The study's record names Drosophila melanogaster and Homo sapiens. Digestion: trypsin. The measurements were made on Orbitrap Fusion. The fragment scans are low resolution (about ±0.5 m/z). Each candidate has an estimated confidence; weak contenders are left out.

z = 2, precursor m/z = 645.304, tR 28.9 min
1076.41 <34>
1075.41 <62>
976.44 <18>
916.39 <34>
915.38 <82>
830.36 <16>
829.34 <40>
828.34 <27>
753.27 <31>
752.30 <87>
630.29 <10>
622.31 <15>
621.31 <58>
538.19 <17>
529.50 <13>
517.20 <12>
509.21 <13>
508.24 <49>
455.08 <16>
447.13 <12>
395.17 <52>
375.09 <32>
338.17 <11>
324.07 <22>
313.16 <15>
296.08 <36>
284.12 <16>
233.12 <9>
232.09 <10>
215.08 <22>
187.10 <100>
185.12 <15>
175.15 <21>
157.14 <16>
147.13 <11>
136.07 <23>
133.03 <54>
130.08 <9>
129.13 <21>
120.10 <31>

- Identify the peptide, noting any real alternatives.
  1) DVC(+57.02)YMLLGYR (0.99)

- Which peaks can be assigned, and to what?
  136.07 = immonium Y | 157.14 = y1-H2O+ | 175.15 = y1+ | 187.10 = a2+ | 215.08 = b2+ | 338.17 = y2+ | 375.09 = b3+ | 395.17 = y3+ | 508.24 = y4+ | 509.21 = y4+ M+1 | 538.19 = b4+ | 621.31 = y5+ | 622.31 = y5+ M+1 | 752.30 = y6+ | 753.27 = y6+ M+1 | 915.38 = y7+ | 916.39 = y7+ M+1 | 1075.41 = y8+ | 1076.41 = y8+ M+1

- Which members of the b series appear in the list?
  b2, b3 and b4.